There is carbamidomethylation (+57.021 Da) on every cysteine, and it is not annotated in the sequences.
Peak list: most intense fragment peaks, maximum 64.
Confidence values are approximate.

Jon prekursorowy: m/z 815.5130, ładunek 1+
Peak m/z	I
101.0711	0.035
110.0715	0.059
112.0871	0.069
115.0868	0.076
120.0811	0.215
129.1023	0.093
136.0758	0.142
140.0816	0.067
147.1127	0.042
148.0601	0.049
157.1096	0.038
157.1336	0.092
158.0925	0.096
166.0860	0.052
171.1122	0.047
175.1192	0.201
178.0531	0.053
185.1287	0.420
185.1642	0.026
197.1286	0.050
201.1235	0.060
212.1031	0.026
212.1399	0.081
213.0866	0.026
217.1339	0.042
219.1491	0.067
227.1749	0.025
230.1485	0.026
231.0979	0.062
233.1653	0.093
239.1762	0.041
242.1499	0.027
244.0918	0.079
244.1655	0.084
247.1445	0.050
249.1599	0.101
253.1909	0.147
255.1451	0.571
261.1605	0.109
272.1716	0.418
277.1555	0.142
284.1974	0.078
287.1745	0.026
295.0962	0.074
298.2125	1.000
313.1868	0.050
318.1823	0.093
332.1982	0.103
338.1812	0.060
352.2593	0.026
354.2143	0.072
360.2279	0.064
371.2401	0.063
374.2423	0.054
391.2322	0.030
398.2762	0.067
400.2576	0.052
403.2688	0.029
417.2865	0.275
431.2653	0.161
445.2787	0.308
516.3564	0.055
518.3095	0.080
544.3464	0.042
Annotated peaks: 175.1192 y1 +R; 272.1716 y2 +P; 371.2401 y3 +V; 518.3095 y4 +F; 185.1287 b2 +AL; 298.2125 b3 +L; 445.2787 b4 +F; 544.3464 b5 +V; 157.1096 y1-H2O; 157.1336 a2; 417.2865 a4; 516.3564 a5; 197.1286 internal-VP; 219.1491 internal-FV-CO; 227.1749 internal-LL; 233.1653 internal-LF-CO; 247.1445 internal-FV; 261.1605 internal-LF; 360.2279 internal-LFV; 374.2423 internal-LLF; 112.0871 imm R-NH3; 120.0811 imm F
Candidate peptides: {"ALLFVPR": 0.95}
Mods: none
Formula: C40H66N10O8
Monoisotopic mass: 814.5065 Da
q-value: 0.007
Protein match: Heat shock protein HSP 90-alpha (Hsp90aa1, P07901)
Protein positions: 340-346
Protein's organism: Mus musculus
Measured neutral mass: 814.506 Da
Order not fixed by the main ion series: A1-L2

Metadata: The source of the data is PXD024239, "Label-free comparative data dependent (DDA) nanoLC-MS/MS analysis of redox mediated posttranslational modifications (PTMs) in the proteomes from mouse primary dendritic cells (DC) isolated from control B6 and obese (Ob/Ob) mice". The sample is from Mus musculus. Cleavage enzyme: trypsin. Analysis was carried out on Q Exactive HF.